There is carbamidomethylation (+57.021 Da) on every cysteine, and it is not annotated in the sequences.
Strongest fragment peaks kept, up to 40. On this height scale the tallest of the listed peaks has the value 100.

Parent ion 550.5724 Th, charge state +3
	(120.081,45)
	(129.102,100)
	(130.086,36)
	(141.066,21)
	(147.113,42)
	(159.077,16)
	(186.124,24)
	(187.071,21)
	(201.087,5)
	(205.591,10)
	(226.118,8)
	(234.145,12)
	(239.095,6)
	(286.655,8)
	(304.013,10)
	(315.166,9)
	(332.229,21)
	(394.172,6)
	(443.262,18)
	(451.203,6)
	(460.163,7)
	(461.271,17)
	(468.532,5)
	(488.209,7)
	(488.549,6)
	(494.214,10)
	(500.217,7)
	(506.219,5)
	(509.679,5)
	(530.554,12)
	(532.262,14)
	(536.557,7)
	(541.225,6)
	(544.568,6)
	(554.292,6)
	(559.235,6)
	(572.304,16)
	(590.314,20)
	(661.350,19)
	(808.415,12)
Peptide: ADDKETCFAEEGKK plus a sodium ion in place of a proton (+21.982 Da), site not determined
Probability correct: 90%
Could also be: none
Protein match: Albumin (ALB, P02768) | Position in protein: 585-598
Peaks accounted for:
147.11 → y1
332.23 → y3
461.27 → y4
590.31 → y5
661.35 → y6
808.42 → y7
488.55 → y12+++
187.07 → b2
129.10 → y1-H2O
130.09 → y1-NH3
443.26 → y4-H2O
572.30 → y5-H2O
286.66 → y5-H2O++
159.08 → a2
544.57 → prec-H2O+++
186.12 → int(GK)
201.09 → int(AE)
315.17 → int(EGK)
120.08 → F immonium

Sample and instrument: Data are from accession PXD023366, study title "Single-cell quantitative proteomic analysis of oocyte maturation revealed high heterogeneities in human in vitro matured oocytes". The sample under study is from Homo sapiens. The sample: material: oocyte (single cell); time: metaphase II; treatment: in vitro maturation. Protein cleavage by trypsin. Acquisition: HCD on Q Exactive HF.